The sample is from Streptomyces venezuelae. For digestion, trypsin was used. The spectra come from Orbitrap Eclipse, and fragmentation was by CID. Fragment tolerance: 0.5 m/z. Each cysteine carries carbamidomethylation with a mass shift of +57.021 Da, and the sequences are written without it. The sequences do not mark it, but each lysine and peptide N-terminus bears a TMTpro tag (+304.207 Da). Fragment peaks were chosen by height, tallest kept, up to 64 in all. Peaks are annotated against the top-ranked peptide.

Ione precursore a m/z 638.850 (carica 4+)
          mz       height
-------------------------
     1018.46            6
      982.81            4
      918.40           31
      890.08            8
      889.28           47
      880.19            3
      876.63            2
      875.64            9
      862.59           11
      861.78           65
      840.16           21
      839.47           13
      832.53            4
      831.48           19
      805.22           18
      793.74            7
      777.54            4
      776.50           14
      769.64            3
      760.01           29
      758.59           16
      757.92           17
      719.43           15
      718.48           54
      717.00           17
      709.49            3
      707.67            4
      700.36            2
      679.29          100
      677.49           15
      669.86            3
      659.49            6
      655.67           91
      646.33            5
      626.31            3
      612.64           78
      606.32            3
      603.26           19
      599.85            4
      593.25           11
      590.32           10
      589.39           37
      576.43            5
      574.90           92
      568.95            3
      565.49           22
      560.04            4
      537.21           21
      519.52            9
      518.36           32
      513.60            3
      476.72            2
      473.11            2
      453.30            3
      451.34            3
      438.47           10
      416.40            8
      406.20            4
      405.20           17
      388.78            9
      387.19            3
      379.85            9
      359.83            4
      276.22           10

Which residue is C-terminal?
R (arginine).

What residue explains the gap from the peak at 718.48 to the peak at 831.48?
The peaks are 113.00 apart, matching leucine or isoleucine (L/I) with residue mass 113.08.

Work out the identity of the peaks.
276.22 (y2), 359.83 (y6 2+), 387.19 (y3-H2O), 388.78 (b5 2+), 405.20 (y3), 406.20 (y3 13C), 416.40 (y7 2+), 438.47 (b6 2+), 518.36 (y4), 519.52 (y4 13C), 537.21 (b13 3+), 574.90 (b14 3+), 576.43 (b3), 589.39 (y5), 590.32 (y5 13C), 593.25 (y16 3+), 612.64 (b15 3+), 655.67 (b16 3+), 659.49 (b4-H2O), 677.49 (b4), 679.29 (b17 3+), 709.49 (y13 2+), 717.00 (b18 3+ or y20 3+), 718.48 (y6), 719.43 (y6 13C), 757.92 (y14 2+), 760.01 (b19 3+), 769.64 (b12 2+), 776.50 (b5), 777.54 (b5 13C), 805.22 (b13 2+), 831.48 (y7), 832.53 (y7 13C), 839.47 (y15 2+), 861.78 (b14 2+), 875.64 (b6), 876.63 (b6 13C), 889.28 (y16 2+), 918.40 (b15 2+), 982.81 (b16 2+)

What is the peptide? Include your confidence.
VGDTVVYPHHGAALIEAIETR (prob. 99%)

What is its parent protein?
RNA polymerase-binding transcription factor CarD (DEJ46_18060, A0A5P2CIQ8), residues 5 to 25.

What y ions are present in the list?
y2, y3, y4, y5, y6, y7, y13, y14, y15 and y16.

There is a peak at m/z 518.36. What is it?
Ion y4 is the peak at m/z 518.36: the last 4 residues (IETR), charge 1+.

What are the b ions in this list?
b3, b4, b5, b6, b12, b13, b14, b15, b16, b17 and b19.